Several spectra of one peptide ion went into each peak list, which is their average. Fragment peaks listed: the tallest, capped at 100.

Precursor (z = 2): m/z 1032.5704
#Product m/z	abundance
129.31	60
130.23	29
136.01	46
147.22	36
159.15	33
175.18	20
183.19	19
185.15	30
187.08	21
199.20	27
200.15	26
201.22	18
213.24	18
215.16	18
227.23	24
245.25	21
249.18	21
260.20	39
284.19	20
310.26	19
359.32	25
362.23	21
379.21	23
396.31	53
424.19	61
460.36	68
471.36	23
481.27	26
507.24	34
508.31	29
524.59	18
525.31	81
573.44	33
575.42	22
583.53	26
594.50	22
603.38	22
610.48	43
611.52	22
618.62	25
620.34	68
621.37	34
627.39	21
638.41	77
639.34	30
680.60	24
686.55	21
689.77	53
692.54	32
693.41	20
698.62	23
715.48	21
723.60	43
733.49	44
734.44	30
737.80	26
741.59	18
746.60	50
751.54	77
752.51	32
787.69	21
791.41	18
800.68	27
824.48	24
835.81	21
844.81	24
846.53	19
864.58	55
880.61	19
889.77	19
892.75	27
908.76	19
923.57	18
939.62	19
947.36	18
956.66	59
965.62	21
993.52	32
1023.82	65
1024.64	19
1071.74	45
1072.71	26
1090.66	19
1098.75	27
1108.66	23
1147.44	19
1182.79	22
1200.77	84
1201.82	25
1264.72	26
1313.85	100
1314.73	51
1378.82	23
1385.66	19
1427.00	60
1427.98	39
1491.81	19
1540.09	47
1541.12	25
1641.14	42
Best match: DNGHTLLLEDGVNLLTVIK
Chance of being right: 0.99
Modifications: none | Elemental formula: C91H154N24O30 | Explained intensity: 58% | Cleavages seen: 16 of 18 | Order not shown by the fragments: D1-G3
Assigned peaks: 147.22: y_1; 213.24: b_2-17; 260.20: y_2; 359.32: y_3; 396.31: a_4; 424.19: b_4; 460.36: y_4; 507.24: b_5-18; 525.31: b_5; 573.44: y_5; 583.53: b_11(2+); 620.34: b_6-18; 621.37: b_6-18 M+1; 638.41: b_6; 639.34: b_6 M+1; 686.55: y_6; 733.49: b_7-18; 746.60: b_14(2+); 751.54: b_7; 752.51: b_7 M+1; 800.68: y_7; 846.53: b_8-18; 864.58: b_8; 889.77: y_16(2+); 956.66: y_9; 965.62: a_9; 993.52: b_9; 1023.82: precursor-18(2+); 1071.74: y_10; 1072.71: y_10 M+1; 1090.66: b_10-18; 1108.66: b_10; 1182.79: y_11-18; 1200.77: y_11; 1201.82: y_11 M+1; 1264.72: b_12; 1313.85: y_12; 1314.73: y_12 M+1; 1378.82: b_13; 1427.00: y_13; 1427.98: y_13 M+1; 1491.81: b_14; 1540.09: y_14; 1541.12: y_14 M+1; 1641.14: y_15

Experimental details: Origin (species): Zea mays. Fragmentation mode: HCD. The fragment scans are low resolution (about ±0.5 m/z).